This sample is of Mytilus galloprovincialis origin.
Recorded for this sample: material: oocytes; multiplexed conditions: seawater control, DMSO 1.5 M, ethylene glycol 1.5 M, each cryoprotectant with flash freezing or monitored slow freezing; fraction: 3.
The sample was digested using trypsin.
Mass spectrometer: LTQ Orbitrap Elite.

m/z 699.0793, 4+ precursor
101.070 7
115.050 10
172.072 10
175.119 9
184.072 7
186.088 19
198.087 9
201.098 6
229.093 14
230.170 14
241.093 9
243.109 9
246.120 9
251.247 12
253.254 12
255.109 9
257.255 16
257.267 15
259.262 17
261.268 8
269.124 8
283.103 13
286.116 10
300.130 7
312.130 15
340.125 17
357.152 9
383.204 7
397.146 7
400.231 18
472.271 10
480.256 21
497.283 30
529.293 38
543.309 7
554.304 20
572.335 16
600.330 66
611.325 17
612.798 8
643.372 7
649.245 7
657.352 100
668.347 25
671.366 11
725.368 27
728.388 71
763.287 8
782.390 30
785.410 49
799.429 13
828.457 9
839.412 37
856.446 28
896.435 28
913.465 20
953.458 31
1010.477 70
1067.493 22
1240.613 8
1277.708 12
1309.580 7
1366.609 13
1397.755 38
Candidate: [TMT6plex]-GQGAGAGAGTGGGGGQGGGGQGGGGGGGGGGPPQR (confidence 0.99)
PTMs: a TMT 6/10/11-plex tag on the N-terminus
Formula: C105[13C]4H174N43[15N]O43
Calculated monoisotopic mass: 2792.2886 Da
Share of listed intensity explained: 60%
Cleavages seen: 21 of 34
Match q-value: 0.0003
Protein's organism: Mytilus galloprovincialis
Neutral mass: 2792.288 Da
Residues whose order the peaks leave open: G1-G3, T10-G17, G18-Q21, P33-Q34
Assignments:
y1 +R 175.119
y3 +PQ 400.231
y4 +P 497.283
y5 +G 554.304
y6 +G 611.325
y7 +G 668.347
y8 +G 725.368
y9 +G 782.390
y10 +G 839.412
y11 +G 896.435
y12 +G 953.458
y13 +G 1010.477
y14 +G 1067.493
y18 1366.609
b3 +[TMT6plex]-GQG 472.271
b4 +A 543.309
b5 +G 600.330
b6 +A 671.366
b7 +G 728.388
b8 +A 799.429
b9 +G 856.446
y3-NH3 383.204
y4-NH3 480.256
a5 572.335
a6 643.372
a9 828.457
internal GG 115.050
internal GGG 172.072
internal QG 186.088
internal GGGG 229.093
internal GGQ 243.109
internal GGGP 269.124
internal GGGQ 300.130
Imm-Q 101.070
cleaved tag 230.170